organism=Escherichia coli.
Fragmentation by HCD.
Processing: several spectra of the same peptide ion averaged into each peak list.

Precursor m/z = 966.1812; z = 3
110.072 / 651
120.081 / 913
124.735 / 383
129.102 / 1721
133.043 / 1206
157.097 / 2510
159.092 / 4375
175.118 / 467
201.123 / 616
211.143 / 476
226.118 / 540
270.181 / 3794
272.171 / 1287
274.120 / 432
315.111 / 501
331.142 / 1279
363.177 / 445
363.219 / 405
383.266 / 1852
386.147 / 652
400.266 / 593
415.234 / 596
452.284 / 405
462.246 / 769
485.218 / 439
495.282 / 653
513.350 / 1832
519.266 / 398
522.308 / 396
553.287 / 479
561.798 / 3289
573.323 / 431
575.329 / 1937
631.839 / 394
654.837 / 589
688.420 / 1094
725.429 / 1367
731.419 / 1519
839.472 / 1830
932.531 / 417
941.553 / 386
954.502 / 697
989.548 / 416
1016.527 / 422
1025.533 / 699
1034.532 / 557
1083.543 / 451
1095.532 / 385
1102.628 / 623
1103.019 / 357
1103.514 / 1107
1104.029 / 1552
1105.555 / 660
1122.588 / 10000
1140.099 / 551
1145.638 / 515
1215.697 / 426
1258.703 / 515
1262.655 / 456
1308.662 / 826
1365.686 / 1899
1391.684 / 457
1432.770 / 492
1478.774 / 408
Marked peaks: y1 +R 175.118, y2 +P 272.171, y3 +K 400.266, y4 +L 513.350, y6 +PD 725.429, y6²⁺ 363.219, y7 +N 839.472, y8 +D 954.502, y9 +A 1025.533, y10 +P 1122.588, y10²⁺ 561.798, y11 +W 1308.662, y11²⁺ 654.837, y12 +G 1365.686, y13 +L 1478.774, y20²⁺ 1140.099, b1 +[Carbamyl]-L 157.097, b4 +PQH 519.266, b6 +VL 731.419, b8 +PL 941.553, b10 +FG 1145.638, b10²⁺ 573.323, y10-NH3 1105.555, y10-NH3²⁺ 553.287, a1 129.102, internal LP 211.143, internal PQ 226.118, internal LC[Carbamidomethyl] 274.120, internal GLC[Carbamidomethyl] 331.142, internal PQH 363.177, internal PLFG 415.234, internal PQHV 462.246, internal PQHVL 575.329, imm. H 110.072, imm. F 120.081, imm. C(cam) 133.043, imm. W 159.092
Candidates, best first:
1) [Carbamyl]-LPQHVLPLFGLC[Carbamidomethyl]LGWPADNPDLKPR 99%
Calculated monoisotopic mass: 2895.5218 Da
Protein match: Oxygen-insensitive NADPH nitroreductase (nfsA, P17117)
Residues: 145-169
Species: Escherichia coli
Residues whose order the peaks leave open: P2-H4, P7-L8, F9-G10, L11-C12, P20-D21